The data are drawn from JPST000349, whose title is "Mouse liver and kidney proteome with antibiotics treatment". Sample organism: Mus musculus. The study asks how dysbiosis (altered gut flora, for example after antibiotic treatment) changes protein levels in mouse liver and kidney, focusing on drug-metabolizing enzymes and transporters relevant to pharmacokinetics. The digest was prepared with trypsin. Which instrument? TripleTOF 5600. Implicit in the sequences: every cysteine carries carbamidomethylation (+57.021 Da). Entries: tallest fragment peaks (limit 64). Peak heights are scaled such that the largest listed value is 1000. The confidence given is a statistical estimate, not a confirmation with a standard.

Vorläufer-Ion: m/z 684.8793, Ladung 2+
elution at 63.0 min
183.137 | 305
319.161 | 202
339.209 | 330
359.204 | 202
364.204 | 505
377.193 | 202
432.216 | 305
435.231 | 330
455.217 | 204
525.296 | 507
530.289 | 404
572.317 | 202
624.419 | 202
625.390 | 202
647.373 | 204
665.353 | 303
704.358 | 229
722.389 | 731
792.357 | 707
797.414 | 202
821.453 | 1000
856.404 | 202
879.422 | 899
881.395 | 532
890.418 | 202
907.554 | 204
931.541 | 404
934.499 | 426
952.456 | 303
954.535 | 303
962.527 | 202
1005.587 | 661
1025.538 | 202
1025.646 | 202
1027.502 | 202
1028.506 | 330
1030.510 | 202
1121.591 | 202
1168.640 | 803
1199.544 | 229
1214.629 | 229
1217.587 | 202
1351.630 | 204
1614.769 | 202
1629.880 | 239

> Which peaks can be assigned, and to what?
722.389 [y6], 821.453 [y7], 1005.587 [y9], 1168.640 [y10], 435.231 [b4], 647.373 [b6], 1121.591 [b10], 530.289 [b5-H2O]

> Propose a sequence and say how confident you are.
SLYALVQQFATK - 99%

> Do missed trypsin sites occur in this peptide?
Zero.

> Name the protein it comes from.
Cyclic GMP-AMP phosphodiesterase SMPDL3A (Smpdl3a, P70158), residues 384 to 395.

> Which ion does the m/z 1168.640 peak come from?
Peak m/z 1168.640 -> y10: the last 10 residues (YALVQQFATK), charge 1+.